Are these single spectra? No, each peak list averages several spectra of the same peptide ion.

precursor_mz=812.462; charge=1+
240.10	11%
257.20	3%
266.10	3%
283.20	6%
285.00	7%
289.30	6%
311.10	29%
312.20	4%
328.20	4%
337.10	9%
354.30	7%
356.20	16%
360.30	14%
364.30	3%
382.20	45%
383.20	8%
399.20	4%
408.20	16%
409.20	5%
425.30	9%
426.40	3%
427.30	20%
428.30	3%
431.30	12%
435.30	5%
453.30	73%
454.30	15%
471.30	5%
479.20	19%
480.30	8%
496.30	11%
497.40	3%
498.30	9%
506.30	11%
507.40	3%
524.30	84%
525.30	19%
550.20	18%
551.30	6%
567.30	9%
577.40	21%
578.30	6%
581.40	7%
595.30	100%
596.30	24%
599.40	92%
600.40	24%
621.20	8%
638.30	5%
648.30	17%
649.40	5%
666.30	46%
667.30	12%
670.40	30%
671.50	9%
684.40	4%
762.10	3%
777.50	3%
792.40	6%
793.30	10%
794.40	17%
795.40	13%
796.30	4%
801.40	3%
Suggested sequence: AAAPAAAAAK [0.99]
Monoisotopic mass: 811.4552 Da; Intensity explained: 73%; From protein: Dihydrolipoyllysine-residue acetyltransferase component of pyruvate dehydrogenase complex (aceF, P06959); Residues: 97-106; Organism: Escherichia coli
Assignments:
240.10	11% <unknown>
257.20	3% <unknown>
266.10	3% <unknown>
283.20	6% <unknown>
285.00	7% <unknown>
289.30	6% <unknown>
311.10	29% <b4+>
312.20	4% <unknown>
328.20	4% <unknown>
337.10	9% <unknown>
354.30	7% <unknown>
356.20	16% <unknown>
360.30	14% <y4+>
364.30	3% <unknown>
382.20	45% <b5+>
383.20	8% <b5+ isotope>
399.20	4% <unknown>
408.20	16% <unknown>
409.20	5% <unknown>
425.30	9% <a6+>
426.40	3% <unknown>
427.30	20% <unknown>
428.30	3% <unknown>
431.30	12% <y5+>
435.30	5% <unknown>
453.30	73% <b6+>
454.30	15% <b6+ isotope>
471.30	5% <unknown>
479.20	19% <unknown>
480.30	8% <unknown>
496.30	11% <a7+>
497.40	3% <unknown>
498.30	9% <unknown>
506.30	11% <b7-H2O+>
507.40	3% <b7-H2O+ isotope>
524.30	84% <b7+>
525.30	19% <b7+ isotope>
550.20	18% <unknown>
551.30	6% <unknown>
567.30	9% <a8+>
577.40	21% <b8-H2O+>
578.30	6% <b8-H2O+ isotope>
581.40	7% <unknown>
595.30	100% <b8+>
596.30	24% <b8+ isotope>
599.40	92% <y7+>
600.40	24% <y7+ isotope>
621.20	8% <unknown>
638.30	5% <unknown>
648.30	17% <b9-H2O+>
649.40	5% <b9-H2O+ isotope>
666.30	46% <b9+>
667.30	12% <b9+ isotope>
670.40	30% <y8+>
671.50	9% <y8+ isotope>
684.40	4% <unknown>
762.10	3% <unknown>
777.50	3% <unknown>
792.40	6% <unknown>
793.30	10% <unknown>
794.40	17% <p-H2O+>
795.40	13% <unknown>
796.30	4% <unknown>
801.40	3% <unknown>

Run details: The origin of the sample is Escherichia coli. Fragmentation | CID. Fragment m/z values are accurate only to about 0.5.